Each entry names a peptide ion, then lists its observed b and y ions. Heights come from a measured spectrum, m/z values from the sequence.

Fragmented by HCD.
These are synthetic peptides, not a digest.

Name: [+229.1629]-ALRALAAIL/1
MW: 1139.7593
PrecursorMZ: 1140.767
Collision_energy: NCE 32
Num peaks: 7
301.207 226 b1
414.291 415 b2
570.393 773 b3
754.514 320 b5
825.551 302 b6
896.588 584 b7
1009.672 999 b8

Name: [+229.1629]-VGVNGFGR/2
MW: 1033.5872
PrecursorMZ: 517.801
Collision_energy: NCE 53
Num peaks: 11
175.119 839 y1
232.140 230 y2
329.239 380 b1
379.209 80 y3
386.260 999 b2
436.230 110 y4
485.328 539 b3
550.273 40 y5
599.371 410 b4
656.393 220 b5
706.363 60 y7

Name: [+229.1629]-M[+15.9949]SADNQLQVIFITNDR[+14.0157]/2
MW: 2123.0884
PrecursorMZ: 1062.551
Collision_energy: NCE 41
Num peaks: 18
189.135 999 y1
304.162 80 y2
377.206 80 b1
418.204 70 y3
464.238 50 b2
519.252 130 y4
535.275 70 b3
632.336 90 y5
650.302 50 b4
764.345 50 b5
779.405 140 y6
991.557 80 y8
1005.487 20 b7
1119.616 80 y9
1133.546 20 b8
1232.700 50 y10
1474.801 110 y12
1660.865 50 y14

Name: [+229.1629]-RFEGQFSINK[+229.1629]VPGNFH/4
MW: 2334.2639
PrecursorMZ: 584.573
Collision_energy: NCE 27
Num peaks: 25
156.077 659 y1
286.135 10 y5 2+
303.145 100 y2
331.695 40 b3 2+
360.206 20 b4 2+
417.188 20 y3
424.235 30 b5 2+
474.210 20 y4
497.769 30 b6 2+
541.285 70 b7 2+
555.987 330 b10 3+
571.262 260 y5
589.010 999 b11 3+
597.827 50 b8 2+
627.861 20 y9 2+
640.368 90 b13 3+
654.849 30 b9 2+
670.331 20 y6
671.377 20 y10 2+
678.383 589 b14 3+
727.405 529 b15 3+
744.912 20 y11 2+
833.477 40 b10 2+
883.012 80 b11 2+
1017.070 60 b14 2+